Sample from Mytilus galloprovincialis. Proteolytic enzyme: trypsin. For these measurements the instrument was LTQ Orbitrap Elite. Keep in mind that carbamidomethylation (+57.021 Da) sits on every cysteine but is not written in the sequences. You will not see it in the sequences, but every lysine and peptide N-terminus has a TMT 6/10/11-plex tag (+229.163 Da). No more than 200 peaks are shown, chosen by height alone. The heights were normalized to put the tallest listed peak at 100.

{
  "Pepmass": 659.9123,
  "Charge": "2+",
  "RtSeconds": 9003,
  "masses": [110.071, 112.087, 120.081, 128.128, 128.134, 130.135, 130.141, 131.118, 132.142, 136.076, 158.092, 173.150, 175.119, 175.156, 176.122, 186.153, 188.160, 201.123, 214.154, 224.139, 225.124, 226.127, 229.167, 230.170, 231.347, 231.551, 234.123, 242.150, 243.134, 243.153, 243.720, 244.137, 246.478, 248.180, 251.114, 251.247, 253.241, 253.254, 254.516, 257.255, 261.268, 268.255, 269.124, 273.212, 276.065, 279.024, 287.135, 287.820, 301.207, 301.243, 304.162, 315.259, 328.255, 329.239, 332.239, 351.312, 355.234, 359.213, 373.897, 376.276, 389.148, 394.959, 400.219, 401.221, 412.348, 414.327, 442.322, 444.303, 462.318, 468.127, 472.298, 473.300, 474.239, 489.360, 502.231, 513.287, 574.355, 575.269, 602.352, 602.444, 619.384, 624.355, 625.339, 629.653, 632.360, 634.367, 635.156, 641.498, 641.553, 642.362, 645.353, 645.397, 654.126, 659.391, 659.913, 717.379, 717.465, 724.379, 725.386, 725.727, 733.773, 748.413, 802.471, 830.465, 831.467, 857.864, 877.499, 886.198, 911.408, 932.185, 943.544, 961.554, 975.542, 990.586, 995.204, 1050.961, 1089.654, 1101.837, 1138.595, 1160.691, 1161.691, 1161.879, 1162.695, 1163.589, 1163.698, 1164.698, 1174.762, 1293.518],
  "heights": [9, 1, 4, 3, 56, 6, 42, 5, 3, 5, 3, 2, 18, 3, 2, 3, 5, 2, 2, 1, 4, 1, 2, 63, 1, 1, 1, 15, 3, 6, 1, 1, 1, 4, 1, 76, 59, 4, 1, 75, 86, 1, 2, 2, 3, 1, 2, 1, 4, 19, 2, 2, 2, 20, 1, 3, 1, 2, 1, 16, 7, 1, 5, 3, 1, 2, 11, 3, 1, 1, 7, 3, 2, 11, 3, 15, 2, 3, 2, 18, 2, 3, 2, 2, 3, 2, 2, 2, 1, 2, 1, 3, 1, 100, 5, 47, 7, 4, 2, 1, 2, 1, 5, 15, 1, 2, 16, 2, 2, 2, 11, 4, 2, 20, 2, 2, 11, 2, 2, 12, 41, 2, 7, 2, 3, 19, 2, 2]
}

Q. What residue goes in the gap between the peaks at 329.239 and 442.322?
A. That is a gap of 113.083, so it matches leucine or isoleucine (L/I) (residue mass 113.084).

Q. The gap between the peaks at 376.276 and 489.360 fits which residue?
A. The two peaks differ by 113.084; this matches leucine or isoleucine (L/I), residue mass 113.084.

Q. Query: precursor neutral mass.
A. Take the m/z, subtract 1.00728, multiply what remains by 2, and you get 1317.810 Da.

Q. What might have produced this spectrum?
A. VLCDILK
Estimated confidence: 0.99

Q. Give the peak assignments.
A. whole tag = 230.170 | reporter = 128.134 | b_4 = 717.379 | reporter = 130.141 | b_1 = 329.239 | y_6 = 990.586 | a_1 = 301.243 | y_3 = 602.444 | y_5 = 877.499 | y_1 = 376.276 | b_5 = 830.465 | b_2 = 442.322 | y_2 = 489.360 | b_6 = 943.544 | internal LCD = 389.148 | y_4 = 717.465 | reporter = 130.135 | a_5 = 802.471 | precursor^2+ = 659.913 | reporter = 128.128 | internal LCDI = 502.231 | a_3 = 574.355 | a_2 = 414.327 | b_3 = 602.352 | b_5 isotope = 831.467

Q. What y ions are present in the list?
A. y1, y2, y3, y4, y5 and y6.

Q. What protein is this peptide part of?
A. Engulfment and cell motility protein 1 (MGAL_10B041568, A0A8B6HTE6), residues 437 to 443.